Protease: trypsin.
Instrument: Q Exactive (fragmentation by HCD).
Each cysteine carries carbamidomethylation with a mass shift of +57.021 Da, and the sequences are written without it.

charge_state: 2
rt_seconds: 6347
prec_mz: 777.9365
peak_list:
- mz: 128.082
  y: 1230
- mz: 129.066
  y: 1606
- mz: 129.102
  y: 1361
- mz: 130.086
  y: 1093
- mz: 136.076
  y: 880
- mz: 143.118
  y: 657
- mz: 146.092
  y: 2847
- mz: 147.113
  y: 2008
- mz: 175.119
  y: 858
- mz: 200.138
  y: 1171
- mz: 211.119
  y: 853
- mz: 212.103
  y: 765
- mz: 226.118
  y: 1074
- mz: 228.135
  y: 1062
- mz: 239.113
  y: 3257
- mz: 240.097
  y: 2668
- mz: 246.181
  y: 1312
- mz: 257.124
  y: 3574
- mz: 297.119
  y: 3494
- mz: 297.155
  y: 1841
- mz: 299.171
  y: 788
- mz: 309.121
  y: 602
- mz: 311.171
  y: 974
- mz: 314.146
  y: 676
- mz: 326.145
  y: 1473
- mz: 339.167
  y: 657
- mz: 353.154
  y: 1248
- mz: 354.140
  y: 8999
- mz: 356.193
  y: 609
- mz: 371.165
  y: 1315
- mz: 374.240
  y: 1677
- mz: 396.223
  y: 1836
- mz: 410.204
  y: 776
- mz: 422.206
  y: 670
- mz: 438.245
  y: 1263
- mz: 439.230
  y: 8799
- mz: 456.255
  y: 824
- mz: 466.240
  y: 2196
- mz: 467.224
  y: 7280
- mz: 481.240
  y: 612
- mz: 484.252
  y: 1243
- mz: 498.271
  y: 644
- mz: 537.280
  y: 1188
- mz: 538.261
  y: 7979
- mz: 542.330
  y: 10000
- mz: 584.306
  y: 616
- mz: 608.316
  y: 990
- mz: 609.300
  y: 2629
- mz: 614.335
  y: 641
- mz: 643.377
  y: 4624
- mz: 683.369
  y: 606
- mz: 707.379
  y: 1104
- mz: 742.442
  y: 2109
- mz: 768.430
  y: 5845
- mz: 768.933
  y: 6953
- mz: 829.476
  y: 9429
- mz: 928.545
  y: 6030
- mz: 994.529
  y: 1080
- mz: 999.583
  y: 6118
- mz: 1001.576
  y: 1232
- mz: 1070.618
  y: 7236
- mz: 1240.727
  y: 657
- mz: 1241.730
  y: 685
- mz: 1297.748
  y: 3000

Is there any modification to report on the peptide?
Modifications to report: none.

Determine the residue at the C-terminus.
K = lysine.

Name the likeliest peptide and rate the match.
#1 EQGGIAAVSVTPAGAVK [strong, 90%]

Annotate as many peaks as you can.
147.113: y1; 246.181: y2; 374.240: y4; 542.330: y6; 643.377: y7; 742.442: y8; 829.476: y9; 928.545: y10; 999.583: y11; 1070.618: y12; 1240.727: y14; 1297.748: y15; 129.102: y1-H2O; 130.086: y1-NH3; 240.097: b2-H2O; 297.119: b3-H2O; 354.140: b4-H2O; 467.224: b5-H2O; 538.261: b6-H2O; 609.300: b7-H2O; 129.066: AG internal; 226.118: PAG internal; 228.135: GGI internal; 297.155: PAGA internal; 299.171: GGIA internal; 356.193: QGGI internal; 396.223: PAGAV internal; 1241.730: y14 isotope